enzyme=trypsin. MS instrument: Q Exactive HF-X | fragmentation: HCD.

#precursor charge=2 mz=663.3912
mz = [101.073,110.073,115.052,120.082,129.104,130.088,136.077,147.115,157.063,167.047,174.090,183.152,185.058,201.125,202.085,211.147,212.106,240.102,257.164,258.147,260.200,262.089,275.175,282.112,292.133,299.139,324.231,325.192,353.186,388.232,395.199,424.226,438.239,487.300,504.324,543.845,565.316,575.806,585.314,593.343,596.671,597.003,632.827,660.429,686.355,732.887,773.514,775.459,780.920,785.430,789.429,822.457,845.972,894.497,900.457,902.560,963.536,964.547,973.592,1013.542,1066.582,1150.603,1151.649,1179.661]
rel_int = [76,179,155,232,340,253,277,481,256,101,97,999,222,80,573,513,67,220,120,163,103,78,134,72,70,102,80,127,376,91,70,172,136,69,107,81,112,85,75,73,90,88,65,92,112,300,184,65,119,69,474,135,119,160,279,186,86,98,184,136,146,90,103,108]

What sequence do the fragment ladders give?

Taking the precursor at m/z 663.3912 with its charge of 2+, we get a neutral mass of 1324.768 Da.

y series | from C-terminus | start H2O + H+ (19.018):
y1 147.115: +128.097 = K
y2 260.200: +113.085 = L/I
y4 504.324: +244.124 = possibly F + P, or L/I + M
y5 660.429: +156.105 = R
y6 773.514: +113.085 = L/I
y7 902.560: +129.046 = E
y8 973.592: +71.032 = A
Final y -> MH+: 352.18 = residues not identified by this step

b ladder from the N-terminus, baseline proton = 1.007:
b 240.102: +239.095 = residues not identified by this step
b 353.186: +113.084 = L/I
b 424.226: +71.040 = A
b 822.457: +398.231 = residues not identified by this step
b 1066.582: +244.125 = possibly F + P, or L/I + M
b 1179.661: +113.079 = L/I
Gap from the last b ion to MH+ - H2O: 128.10 = K

Together the steps give [239.095 Da]LAELR[244.125 Da]LK, with each open stretch written as its mass. Leu and Ile weigh the same, so both are written L.

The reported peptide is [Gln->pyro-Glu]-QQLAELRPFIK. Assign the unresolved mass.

Gap 239.095 -> [Gln->pyro-Glu]-QQ (239.091)
Gap 244.125 -> PF (244.121)
The peptide's calculated mass is 1324.750 Da.

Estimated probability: 99%
Peak labels: 147.12 [y1]; 260.20 [y2]; 504.32 [y4]; 660.43 [y5]; 773.51 [y6]; 902.56 [y7]; 973.59 [y8]; 487.30 [y8++]; 543.85 [y9++]; 240.10 [b2]; 353.19 [b3]; 424.23 [b4]; 822.46 [b7]; 1066.58 [b9]; 1179.66 [b10]; 129.10 [y1-H2O]; 130.09 [y1-NH3]; 212.11 [a2]; 325.19 [a3]; 101.07 [immonium Q]; 120.08 [immonium F]